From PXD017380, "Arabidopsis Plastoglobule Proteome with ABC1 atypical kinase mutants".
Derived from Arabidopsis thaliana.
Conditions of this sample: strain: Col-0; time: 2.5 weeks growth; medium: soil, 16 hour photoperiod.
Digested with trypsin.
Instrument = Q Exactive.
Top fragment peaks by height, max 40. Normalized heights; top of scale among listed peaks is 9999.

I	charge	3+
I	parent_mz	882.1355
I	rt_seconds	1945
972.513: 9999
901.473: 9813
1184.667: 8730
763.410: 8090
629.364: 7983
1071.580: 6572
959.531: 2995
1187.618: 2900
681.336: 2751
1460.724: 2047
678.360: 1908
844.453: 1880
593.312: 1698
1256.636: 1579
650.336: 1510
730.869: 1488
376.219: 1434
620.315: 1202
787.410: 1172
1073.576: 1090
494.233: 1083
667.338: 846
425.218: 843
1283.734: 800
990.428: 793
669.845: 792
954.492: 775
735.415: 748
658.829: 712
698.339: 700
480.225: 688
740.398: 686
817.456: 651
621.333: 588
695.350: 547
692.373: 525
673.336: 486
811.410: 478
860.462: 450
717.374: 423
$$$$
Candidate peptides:
#1 AAAEHIGLPVNNC[Propionamide]VLVAGSQPGVSAAK: fairly confident
Chemical formula: C114H190N34O36S | Calculated monoisotopic mass: 2643.3803 Da | Error: +1.7 ppm | Share of listed intensity explained: 81% | Cleavages seen: 14 of 26 | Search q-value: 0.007 | Precursor neutral mass: 2643.385 Da | Residues whose order the peaks leave open: A1-H5, I6-L8, S19-Q20, P21-V23, S24-K27
Peak annotations: {"376.219": "y4", "425.218": "int(PVNN)", "480.225": "b5", "629.364": "y7", "681.336": "b13(2+)", "730.869": "b14(2+)", "735.415": "a8", "740.398": "y8-NH3", "763.410": "b8", "787.410": "b15(2+)", "844.453": "y9", "860.462": "b9", "901.473": "y10", "959.531": "b10", "972.513": "y11", "1071.580": "y12", "1073.576": "b11", "1184.667": "y13", "1187.618": "b12", "1283.734": "y14", "1460.724": "b14"}